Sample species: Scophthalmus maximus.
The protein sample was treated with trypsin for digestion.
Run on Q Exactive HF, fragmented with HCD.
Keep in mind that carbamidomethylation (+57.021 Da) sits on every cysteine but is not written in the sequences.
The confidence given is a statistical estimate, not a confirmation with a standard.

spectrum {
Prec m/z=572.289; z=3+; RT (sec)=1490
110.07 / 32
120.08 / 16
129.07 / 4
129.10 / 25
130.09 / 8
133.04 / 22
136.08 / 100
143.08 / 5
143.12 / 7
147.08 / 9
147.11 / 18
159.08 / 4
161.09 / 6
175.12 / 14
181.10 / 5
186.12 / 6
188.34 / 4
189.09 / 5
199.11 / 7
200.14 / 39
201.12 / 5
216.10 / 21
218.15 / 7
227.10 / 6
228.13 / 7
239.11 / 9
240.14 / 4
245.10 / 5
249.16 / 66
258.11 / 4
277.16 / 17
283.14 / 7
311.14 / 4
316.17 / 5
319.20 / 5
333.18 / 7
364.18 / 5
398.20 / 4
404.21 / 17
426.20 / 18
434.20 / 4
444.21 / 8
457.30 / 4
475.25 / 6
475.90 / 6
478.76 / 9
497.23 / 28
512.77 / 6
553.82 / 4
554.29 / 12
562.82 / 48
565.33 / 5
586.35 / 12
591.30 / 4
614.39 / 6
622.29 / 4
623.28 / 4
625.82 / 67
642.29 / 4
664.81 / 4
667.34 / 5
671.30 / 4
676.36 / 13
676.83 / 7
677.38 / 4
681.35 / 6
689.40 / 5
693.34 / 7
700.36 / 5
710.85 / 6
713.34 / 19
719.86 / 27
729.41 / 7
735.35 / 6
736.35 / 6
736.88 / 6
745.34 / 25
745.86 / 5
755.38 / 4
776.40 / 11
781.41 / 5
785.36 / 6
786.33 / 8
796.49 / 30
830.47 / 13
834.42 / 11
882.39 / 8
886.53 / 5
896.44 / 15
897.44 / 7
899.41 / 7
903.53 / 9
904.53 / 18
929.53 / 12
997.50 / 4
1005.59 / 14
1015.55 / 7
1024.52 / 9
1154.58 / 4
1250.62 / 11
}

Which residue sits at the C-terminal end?
The residue is lysine (K).

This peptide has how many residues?
A total of 15 residues.

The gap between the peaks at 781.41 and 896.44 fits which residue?
Gap 115.03: aspartate (D), residue mass 115.03.

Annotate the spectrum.
147.11	y1 +K
218.15	y2 +A
319.20	y3 +T
565.33	y5 +VF
781.41	y7 +TD
896.44	y8 +D
1024.52	y9 +K
512.77	y9++
1250.62	y11 +PE
625.82	y11++
719.86	y13++ +ST
776.40	y14++ +L
277.16	b2 +YL
364.18	b3 +S
129.10	y1-H2O
130.09	y1-NH3
200.14	y2-H2O
201.12	y2-NH3
667.34	y12-H2O++
710.85	y13-H2O++
249.16	a2
120.08	immonium F
136.08	immonium Y

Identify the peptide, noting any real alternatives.
  YLSTPEKDTDVFTAK | 0.99

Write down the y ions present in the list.
y1, y2, y3, y5, y7, y8, y9, y11, y13 and y14.

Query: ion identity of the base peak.
m/z 136.08 is labelled immonium Y, which refers to the immonium ion of tyrosine.

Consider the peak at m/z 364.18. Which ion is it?
The ion b3 accounts for m/z 364.18: the first 3 residues (YLS), charge 1+.

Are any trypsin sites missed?
Missed cleavage count: 1; located after K7.